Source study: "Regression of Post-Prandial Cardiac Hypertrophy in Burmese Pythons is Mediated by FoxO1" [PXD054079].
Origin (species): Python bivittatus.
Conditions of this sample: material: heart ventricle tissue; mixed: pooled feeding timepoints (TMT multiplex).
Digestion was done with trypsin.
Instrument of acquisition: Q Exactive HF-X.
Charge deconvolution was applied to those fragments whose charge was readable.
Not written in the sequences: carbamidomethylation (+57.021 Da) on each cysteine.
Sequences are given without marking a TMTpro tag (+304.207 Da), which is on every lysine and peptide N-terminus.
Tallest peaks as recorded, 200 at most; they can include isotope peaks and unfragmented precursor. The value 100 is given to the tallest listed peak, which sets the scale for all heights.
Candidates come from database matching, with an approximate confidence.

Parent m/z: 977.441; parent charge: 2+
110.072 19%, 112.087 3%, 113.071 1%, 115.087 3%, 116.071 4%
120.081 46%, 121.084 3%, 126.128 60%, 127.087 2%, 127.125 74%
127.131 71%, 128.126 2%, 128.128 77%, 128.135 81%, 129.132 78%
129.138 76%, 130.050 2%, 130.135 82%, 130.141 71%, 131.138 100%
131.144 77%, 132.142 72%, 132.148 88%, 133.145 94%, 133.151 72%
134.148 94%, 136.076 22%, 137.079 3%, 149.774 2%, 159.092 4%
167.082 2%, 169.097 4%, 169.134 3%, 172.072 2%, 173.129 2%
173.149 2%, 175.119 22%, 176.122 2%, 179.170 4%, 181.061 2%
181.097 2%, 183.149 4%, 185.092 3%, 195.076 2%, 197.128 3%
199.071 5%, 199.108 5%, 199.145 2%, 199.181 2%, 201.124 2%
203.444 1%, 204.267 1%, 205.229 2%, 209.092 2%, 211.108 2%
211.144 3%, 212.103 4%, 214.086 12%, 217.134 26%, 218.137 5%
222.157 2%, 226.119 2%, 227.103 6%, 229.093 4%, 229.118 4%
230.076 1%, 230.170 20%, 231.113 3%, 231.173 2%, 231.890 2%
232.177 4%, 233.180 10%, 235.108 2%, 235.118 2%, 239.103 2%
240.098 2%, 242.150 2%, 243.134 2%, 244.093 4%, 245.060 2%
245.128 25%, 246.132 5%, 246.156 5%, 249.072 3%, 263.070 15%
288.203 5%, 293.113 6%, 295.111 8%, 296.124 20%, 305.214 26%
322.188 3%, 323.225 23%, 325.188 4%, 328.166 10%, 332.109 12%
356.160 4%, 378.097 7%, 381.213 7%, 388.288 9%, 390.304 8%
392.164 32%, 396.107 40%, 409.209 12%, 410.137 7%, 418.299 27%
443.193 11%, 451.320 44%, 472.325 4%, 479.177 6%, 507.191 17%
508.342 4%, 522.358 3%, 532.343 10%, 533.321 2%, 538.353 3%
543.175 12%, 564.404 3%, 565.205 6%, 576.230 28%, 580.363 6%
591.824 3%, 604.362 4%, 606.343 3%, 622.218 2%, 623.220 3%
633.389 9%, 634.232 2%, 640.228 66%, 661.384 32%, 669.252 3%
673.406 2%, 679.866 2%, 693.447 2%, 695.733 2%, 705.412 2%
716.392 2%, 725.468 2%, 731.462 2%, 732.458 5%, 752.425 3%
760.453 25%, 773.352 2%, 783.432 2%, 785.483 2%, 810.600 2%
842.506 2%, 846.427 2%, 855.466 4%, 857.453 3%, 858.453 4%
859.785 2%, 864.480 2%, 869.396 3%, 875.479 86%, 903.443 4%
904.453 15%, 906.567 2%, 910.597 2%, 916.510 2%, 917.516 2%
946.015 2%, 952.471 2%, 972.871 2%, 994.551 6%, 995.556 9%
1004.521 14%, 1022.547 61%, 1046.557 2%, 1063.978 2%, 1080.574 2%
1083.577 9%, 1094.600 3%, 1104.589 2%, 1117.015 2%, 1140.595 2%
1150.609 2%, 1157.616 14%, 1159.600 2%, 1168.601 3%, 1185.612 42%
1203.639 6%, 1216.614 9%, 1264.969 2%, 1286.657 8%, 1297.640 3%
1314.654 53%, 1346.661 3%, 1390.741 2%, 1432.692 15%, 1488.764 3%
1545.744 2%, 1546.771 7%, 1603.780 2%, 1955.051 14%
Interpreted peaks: y2 at 249.072; y3 at 396.107; y4 at 543.175; y5 at 640.228; b1 at 418.299; b2 at 532.343; b3 at 661.384; b4 at 760.453; b5 at 875.479; b6 at 1022.547; b7 at 1185.612; b8 at 1314.654; y3-CH4SO at 332.109; y3-H2O at 378.097; y4-CH4SO at 479.177; y5-CH4SO at 576.230; y5-H2O at 622.218; b5-NH3 at 858.453; a1 at 390.304; a3 at 633.389; a4 at 732.458; a6 at 994.551; a7 at 1157.616; a8 at 1286.657; internal-EP-CO at 199.108; internal-EV-CO at 201.124; internal-EP-H2O at 209.092; internal-EV-H2O at 211.108; internal-PF-CO at 217.134; internal-EP at 227.103; internal-EV at 229.118; internal-NE at 244.093; internal-PF at 245.128; internal-M[Oxidation]D at 263.070; internal-YE at 293.113; internal-FM[Oxidation] at 295.111; internal-PFM[Oxidation] at 392.164; internal-FM[Oxidation]D at 410.137; internal-PFM[Oxidation]D at 507.191; F immonium at 120.081; Y immonium at 136.076; whole tag at 305.214; reporter at 126.128; reporter at 127.125; reporter at 127.131; reporter at 128.126; reporter at 128.128; reporter at 128.135; reporter at 129.132; reporter at 129.138; reporter at 130.135; reporter at 130.141; reporter at 131.138; reporter at 131.144; reporter at 132.142; reporter at 132.148; reporter at 133.145; reporter at 133.151; reporter at 134.148; F immonium M+1 at 121.084; Y immonium M+1 at 137.079; internal-PF-CO M+1 at 218.137; internal-PF M+1 at 246.132
What it could be:
1. LNEVDFYEPFM[Oxidation]DD (very strong, 99%)
Modifications: oxidation on M11 | Backbone bonds with an ion: 11 of 12 | Taxon: Python bivittatus | Observed mass: 1952.867 Da | Residues whose order the peaks leave open: none